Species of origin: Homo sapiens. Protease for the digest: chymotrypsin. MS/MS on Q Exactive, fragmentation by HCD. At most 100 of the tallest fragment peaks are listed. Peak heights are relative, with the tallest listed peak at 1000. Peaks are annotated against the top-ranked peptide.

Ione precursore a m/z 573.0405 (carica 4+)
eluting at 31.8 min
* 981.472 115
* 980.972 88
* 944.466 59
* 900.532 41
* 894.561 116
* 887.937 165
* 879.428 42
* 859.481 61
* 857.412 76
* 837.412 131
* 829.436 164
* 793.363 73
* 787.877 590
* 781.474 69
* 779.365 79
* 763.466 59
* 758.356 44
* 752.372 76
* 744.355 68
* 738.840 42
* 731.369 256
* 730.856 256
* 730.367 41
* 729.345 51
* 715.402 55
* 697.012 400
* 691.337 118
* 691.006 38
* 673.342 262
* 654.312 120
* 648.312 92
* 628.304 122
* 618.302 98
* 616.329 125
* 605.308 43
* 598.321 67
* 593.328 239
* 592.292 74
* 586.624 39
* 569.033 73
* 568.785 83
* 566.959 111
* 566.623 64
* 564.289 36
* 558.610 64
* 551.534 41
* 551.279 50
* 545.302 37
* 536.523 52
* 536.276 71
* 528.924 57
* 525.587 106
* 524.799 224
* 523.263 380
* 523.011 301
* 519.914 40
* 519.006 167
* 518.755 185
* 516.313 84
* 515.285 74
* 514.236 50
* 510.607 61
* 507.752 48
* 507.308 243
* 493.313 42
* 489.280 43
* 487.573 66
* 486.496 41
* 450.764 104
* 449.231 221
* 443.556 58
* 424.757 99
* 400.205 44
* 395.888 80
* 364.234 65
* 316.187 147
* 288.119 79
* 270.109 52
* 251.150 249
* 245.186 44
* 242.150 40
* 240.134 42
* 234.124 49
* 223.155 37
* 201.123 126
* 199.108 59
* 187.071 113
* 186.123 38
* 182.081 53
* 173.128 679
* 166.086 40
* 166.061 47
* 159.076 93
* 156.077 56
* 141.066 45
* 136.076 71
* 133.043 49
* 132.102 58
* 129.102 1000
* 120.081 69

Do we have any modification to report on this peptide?
Yes, the peptide is modified: carbamidomethylation on C10.

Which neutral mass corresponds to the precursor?
2288.133 Da, found by subtracting 1.00728 from the m/z and multiplying the difference by 4.

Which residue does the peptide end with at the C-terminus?
F, that is, phenylalanine.

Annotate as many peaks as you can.
mz,ion
166.086,y1
424.757,y7++
489.280,y8++
524.799,y9++
593.328,y10++
395.888,y10+++
673.342,y11++
449.231,y11+++
730.856,y12++
487.573,y12+++
787.877,y13++
525.587,y13+++
837.412,y14++
558.610,y14+++
887.937,y15++
592.292,y15+++
980.972,y17++
654.312,y17+++
697.012,y18+++
523.011,y18++++
551.279,y19++++
201.123,b2
515.285,b5
616.329,b6
715.402,b7
829.436,b8
944.466,b9
779.365,y13-NH3++
879.428,y15-NH3++
598.321,b6-H2O
173.128,a2
568.785,parent-NH3++++
159.076,GE-CO internal
186.123,KG internal
187.071,GE internal
270.109,GET-H2O internal
288.119,GET internal
120.081,imm(F)
133.043,imm(C(cam))
523.263,y18++++ isotope
551.534,y19++++ isotope
569.033,parent-NH3++++ isotope
981.472,y17++ isotope

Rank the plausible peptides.
SLKGETVNDC(cam)HAEIISRRGF - near certain, 99%